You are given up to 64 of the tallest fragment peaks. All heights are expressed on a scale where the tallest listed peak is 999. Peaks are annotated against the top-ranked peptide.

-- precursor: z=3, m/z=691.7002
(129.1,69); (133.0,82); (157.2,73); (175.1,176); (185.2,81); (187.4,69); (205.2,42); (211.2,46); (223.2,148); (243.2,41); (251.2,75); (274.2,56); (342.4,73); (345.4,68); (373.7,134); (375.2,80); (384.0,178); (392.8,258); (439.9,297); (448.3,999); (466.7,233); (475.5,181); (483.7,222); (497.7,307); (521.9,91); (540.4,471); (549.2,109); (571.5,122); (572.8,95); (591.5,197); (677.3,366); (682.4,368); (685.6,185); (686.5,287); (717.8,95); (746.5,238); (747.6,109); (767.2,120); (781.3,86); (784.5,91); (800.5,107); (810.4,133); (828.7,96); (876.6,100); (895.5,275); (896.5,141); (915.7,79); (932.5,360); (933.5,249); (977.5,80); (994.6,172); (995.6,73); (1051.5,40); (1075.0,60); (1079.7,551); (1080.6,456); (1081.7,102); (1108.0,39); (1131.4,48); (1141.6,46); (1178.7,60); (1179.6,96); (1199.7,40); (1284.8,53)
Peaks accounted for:
175.1: y1 +R
345.4: y6(2+)
746.5: y7 +G
373.7: y7(2+)
932.5: y9 +GE
466.7: y9(2+)
1079.7: y10 +F
1178.7: y11 +V
342.4: b3 +QGR
895.5: b8
448.3: b8(2+)
994.6: b9 +V
497.7: b9(2+)
1141.6: b10 +F
571.5: b10(2+)
157.2: y1-H2O
540.4: b5 or y10(2+)
747.6: y7 isotope
896.5: b8 isotope
933.5: y9 isotope
995.6: b9 isotope
1080.6: y10 isotope
Proposed peptide: QGRPTINQVFGEGTDAVKR
Confidence: 99%
Modifications: none | Chemical formula: C88H145N29O29 | Bond coverage: 7 of 18 | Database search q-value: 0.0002 | Protein match: Rho guanine nucleotide exchange factor TIAM1 (Tiam1, Q60610) | Protein positions: 707-725 | Observed mass: 2072.079 Da | Residues the ladder does not order: Q1-R3, P4-Q8, G11-E12, T14-K18

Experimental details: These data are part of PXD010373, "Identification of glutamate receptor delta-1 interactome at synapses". organism=Mus musculus. Sample details: strain: Swiss; material: brain synaptic membrane fraction; time: postnatal day 15; extract: immunoprecipitation, on-bead tryptic digest. Digestion of the proteins employed trypsin. The peptide ions were fragmented by HCD; the mass spectrometer was Orbitrap Fusion Lumos. Expect fragment mass errors of up to 0.5 m/z.